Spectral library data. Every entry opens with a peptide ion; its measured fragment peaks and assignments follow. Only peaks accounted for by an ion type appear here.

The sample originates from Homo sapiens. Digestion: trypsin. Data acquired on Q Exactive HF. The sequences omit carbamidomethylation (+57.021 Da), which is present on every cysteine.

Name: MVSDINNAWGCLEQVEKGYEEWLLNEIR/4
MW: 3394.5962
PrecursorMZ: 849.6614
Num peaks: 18
288.20 41 y2
404.14 12 internal WGC
417.25 14 y3
433.18 16 b4
531.29 62 y4
644.37 100 y5
757.46 31 y6
845.38 17 b8
943.54 39 y7
944.98 18 y15-NH3++
1072.58 23 y8
1074.54 17 y17++
1183.08 16 y19++
1201.63 15 y9
1364.70 14 y10
1421.70 47 y11
1549.80 16 y12
1678.84 22 y13
Confidence: 99%